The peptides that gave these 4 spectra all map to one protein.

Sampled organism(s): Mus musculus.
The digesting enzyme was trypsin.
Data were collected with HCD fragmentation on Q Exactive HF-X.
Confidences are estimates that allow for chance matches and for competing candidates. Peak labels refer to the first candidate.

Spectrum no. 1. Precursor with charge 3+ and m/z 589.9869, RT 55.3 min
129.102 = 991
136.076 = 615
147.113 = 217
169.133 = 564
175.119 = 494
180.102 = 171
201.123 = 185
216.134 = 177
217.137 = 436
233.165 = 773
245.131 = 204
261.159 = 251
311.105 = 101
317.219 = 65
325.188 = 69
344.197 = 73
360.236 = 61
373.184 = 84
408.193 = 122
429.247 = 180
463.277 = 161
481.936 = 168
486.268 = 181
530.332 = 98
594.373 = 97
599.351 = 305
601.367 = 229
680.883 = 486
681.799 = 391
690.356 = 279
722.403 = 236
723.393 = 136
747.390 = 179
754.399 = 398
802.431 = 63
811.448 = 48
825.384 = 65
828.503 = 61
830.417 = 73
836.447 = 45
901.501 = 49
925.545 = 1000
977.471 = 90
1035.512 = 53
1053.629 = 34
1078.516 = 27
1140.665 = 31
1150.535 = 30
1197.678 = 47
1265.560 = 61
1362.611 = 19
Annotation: 175.119 -> y1+ +R; 530.332 -> y4+ +EII; 601.367 -> y5+ +A; 828.503 -> y7+ +QV; 925.545 -> y8+ +P; 463.277 -> y8++; 1053.629 -> y9+ +K; 1140.665 -> y10+ +S; 1197.678 -> y11+ +G; 599.351 -> y11++; 680.883 -> y12++ +Y; 754.399 -> y13++ +M[Oxidation]; 261.159 -> b2+ +FL; 408.193 -> b3+ +M[Oxidation]; 722.403 -> y13-CH4SO++; 802.431 -> y14-NH3++; 344.197 -> b3-CH4SO+; 825.384 -> b7-H2O+; 233.165 -> a2+; 216.134 -> SK internal; 311.105 -> M[Oxidation]Y internal; 325.188 -> PQV internal; 136.076 -> immonium Y
Match: FLM[Oxidation]YGSKPQVAEIIR (0.99)

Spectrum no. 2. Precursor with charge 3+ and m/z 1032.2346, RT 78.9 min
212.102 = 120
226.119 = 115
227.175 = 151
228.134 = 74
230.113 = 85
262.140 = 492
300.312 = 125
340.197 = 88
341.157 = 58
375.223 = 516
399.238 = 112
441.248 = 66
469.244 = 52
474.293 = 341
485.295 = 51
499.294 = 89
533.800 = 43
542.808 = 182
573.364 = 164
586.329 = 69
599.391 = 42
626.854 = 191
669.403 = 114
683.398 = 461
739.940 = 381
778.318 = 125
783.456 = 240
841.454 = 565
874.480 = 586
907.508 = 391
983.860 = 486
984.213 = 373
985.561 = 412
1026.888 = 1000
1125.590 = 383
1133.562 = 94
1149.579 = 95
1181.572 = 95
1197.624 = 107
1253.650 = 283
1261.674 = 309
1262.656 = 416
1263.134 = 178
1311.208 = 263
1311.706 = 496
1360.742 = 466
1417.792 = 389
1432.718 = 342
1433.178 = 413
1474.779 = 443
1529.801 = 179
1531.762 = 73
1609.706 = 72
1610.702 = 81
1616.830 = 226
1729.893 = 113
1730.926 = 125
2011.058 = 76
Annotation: 262.140 -> y2+ +DK; 375.223 -> y3+ +L; 474.293 -> y4+ +V; 573.364 -> y5+ +V; 1125.590 -> y10+; 1253.650 -> y11+ +Q; 1529.801 -> y13+ +YL; 1616.830 -> y14+ +S; 399.238 -> b6++; 499.294 -> b8++ +SI; 542.808 -> b9++ +S; 626.854 -> b11++ +PA; 683.398 -> b12++ +L; 739.940 -> b13++ +L; 783.456 -> b14++ +S; 985.561 -> b17++ +YLQ; 1261.674 -> b22++; 1311.208 -> b23++ +V; 1360.742 -> b24++ +V; 533.800 -> b9-H2O++; 212.102 -> TQ-H2O internal; 227.175 -> LL internal; 230.113 -> TQ internal; 1311.706 -> b23++ M+1
Match: RRELLESISPALLSYLQGHTQEVVLDK (0.99)

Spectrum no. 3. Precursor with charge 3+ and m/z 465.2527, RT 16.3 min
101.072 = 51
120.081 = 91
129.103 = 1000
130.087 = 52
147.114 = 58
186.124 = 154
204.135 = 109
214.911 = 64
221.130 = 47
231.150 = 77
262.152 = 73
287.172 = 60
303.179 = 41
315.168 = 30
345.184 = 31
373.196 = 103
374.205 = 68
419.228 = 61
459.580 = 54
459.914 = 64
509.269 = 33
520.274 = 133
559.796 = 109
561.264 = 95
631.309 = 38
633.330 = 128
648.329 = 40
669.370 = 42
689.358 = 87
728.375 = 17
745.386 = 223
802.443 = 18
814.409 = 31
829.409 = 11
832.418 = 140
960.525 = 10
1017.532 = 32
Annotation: 147.114 -> y1+ +K; 204.135 -> y2+ +G; 419.228 -> y4+ +SQ; 520.274 -> y5+ +T; 648.329 -> y6+ +Q; 745.386 -> y7+ +P; 373.196 -> y7++; 832.418 -> y8+ +S; 1017.532 -> y10+ +GK; 509.269 -> y10++; 559.796 -> y11++ +T; 633.330 -> y12++ +F; 129.103 -> y1-H2O+; 130.087 -> y1-NH3+; 186.124 -> y2-H2O+; 315.168 -> y3-NH3+; 631.309 -> y6-NH3+; 814.409 -> y8-H2O+; 459.580 -> prec-NH3+++; 287.172 -> TGK internal; 374.205 -> TGKS internal; 101.072 -> immonium Q; 120.081 -> immonium F; 459.914 -> prec-NH3+++ M+1
Match: KFTGKSPQTSQGK (0.99)

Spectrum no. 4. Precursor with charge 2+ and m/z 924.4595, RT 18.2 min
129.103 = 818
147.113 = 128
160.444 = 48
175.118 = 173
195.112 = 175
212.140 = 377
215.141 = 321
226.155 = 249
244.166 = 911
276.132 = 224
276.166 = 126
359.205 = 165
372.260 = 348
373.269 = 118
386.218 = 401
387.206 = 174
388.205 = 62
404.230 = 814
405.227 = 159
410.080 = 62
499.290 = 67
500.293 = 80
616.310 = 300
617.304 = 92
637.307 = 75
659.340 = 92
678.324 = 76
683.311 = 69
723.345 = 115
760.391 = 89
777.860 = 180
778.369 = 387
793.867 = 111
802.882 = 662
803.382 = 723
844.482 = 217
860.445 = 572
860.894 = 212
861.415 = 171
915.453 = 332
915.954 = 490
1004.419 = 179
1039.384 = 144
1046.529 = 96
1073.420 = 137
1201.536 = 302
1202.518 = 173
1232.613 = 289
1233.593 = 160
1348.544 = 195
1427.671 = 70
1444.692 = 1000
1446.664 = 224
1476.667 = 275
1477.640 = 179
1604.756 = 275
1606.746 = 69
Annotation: 147.113 -> y1+ +K; 244.166 -> y2+ +P; 372.260 -> y3+ +K; 844.482 -> y8+; 1232.613 -> y12+; 1444.692 -> y14+ +PD; 404.230 -> b3+ +KFQ; 616.310 -> b5+ +PD; 1476.667 -> b14+; 1604.756 -> b15+ +K; 802.882 -> b15++; 129.103 -> y1-H2O+; 226.155 -> y2-H2O+; 1427.671 -> y14-NH3+; 778.369 -> y15-NH3++; 386.218 -> b3-H2O+; 387.206 -> b3-NH3+; 915.453 -> prec-H2O++; 915.954 -> prec-NH3++; 276.132 -> FQ internal; 803.382 -> b15++ M+1
Match: KFQPDGESDESGAKKPK (0.99)

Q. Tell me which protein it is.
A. Pumilio homolog 3 (Pum3, Q8BKS9).

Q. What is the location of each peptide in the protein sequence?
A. KFTGKSPQTSQGK (8-20), KFQPDGESDESGAKKPK (92-108), FLMYGSKPQVAEIIR (221-235), RRELLESISPALLSYLQGHTQEVVLDK (478-504).

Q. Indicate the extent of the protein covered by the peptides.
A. 72 of 647 residues (11%).